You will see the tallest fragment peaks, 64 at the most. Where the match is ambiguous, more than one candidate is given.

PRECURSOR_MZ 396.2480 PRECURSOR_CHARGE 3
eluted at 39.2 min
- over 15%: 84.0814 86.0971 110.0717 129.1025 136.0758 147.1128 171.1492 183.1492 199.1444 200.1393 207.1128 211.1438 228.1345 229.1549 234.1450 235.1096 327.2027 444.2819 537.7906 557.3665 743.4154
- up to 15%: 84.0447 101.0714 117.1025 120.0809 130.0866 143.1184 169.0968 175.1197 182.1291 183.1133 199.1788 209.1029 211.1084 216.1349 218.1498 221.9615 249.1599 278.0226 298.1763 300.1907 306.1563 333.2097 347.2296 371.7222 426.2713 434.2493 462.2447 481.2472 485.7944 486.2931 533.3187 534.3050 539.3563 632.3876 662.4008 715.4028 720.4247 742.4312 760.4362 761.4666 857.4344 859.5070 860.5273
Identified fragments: y2 +PL (229.1549), y3 +A (300.1907), y5 +PH (534.3050), y6 +K (662.4008), y7 +V (761.4666), y8 +V (860.5273), b2 +VV (199.1444), b3 +Q (327.2027), b4 +V (426.2713), b8 2+ (444.2819), y2-H2O (211.1438), y9-NH3 2+ (486.2931), a2 (171.1492), internal PHA (306.1563), internal KPHA (434.2493), Q-NH3 immonium (84.0447), K-NH3 immonium (84.0814), L/I immonium (86.0971), Q immonium (101.0714), H immonium (110.0717)
Suggested sequence: VVQVVKPHAPL (confidence 99%)
Modifications: none | Calculated mass: 1185.7234 Da | Error: -1.0 ppm | Intensity explained: 44% | Bond coverage: 7 of 10 | Measured neutral mass: 1185.722 Da | Peptide ends: one end was not made by the enzyme

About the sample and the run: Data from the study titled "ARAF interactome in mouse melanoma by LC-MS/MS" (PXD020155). Sample species: Mus musculus. The sample: strain: NRAS-mutated mouse melanoma cells; material: cultured melanoma cells; medium: HAM F-12 with 10% fetal bovine serum; extract: anti-ARAF immunoprecipitation, on-bead tryptic digest. The protease here was trypsin. The peptide ions were fragmented by HCD; the mass spectrometer was Q Exactive HF-X.